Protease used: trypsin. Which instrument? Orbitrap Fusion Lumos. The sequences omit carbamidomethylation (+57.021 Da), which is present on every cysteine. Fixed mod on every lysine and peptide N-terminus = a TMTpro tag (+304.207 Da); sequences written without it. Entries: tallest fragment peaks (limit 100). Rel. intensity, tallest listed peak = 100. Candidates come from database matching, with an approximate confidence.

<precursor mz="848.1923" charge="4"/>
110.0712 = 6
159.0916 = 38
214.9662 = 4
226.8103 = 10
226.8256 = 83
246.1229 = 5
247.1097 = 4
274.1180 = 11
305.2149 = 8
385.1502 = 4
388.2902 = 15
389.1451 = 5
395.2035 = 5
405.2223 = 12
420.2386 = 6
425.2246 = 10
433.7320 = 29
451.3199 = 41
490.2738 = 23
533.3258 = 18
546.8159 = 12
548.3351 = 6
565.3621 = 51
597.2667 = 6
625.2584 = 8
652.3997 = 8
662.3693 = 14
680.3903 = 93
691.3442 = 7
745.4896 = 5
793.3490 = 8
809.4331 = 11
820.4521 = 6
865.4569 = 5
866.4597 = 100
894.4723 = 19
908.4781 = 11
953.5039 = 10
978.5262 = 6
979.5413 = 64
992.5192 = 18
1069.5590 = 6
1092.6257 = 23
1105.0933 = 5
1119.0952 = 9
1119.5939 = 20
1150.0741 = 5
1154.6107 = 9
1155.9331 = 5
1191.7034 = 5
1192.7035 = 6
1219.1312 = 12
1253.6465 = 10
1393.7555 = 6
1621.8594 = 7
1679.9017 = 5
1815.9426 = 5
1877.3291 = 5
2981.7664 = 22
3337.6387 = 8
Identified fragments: y1 = 451.3199 | y2 = 565.3621 | y5 = 953.5039 | b1 = 420.2386 | b2 = 533.3258 | b3 = 680.3903 | b4 = 809.4331 | b5 = 866.4597 | b6 = 979.5413 | b7 = 1092.6257 | b8 = 1191.7034 | b10 = 1393.7555 | b12 = 1621.8594 | b14 = 1815.9426 | b14++ = 908.4781 | b16++ = 992.5192 | b18++ = 1069.5590 | b19++ = 1119.0952 | b20++ = 1154.6107 | b21++ = 1219.1312 | y2-NH3 = 548.3351 | y4-NH3++ = 425.2246 | b22-H2O++ = 1253.6465 | a3 = 652.3997 | internal SW-CO = 246.1229 | internal SW = 274.1180 | internal SWD = 389.1451 | imm(H) = 110.0712 | imm(W) = 159.0916 | whole tag = 305.2149 | b19++ 13C = 1119.5939 | b8 13C = 1192.7035
Leading candidate: DLFEGLLVSDLDGHPAPGVAESWDNK, highly likely, 95%
Mods: only the fixed ones; Molecular formula: C140[13C]14H235N33[15N]4O48; Precursor error: -1.0 ppm; Explained intensity: 65%; Neutral mass: 3388.740 Da; Order not shown by the fragments: S9-D10, L11-D12, G13-H14, P15-A16, P17-G18, S22-D24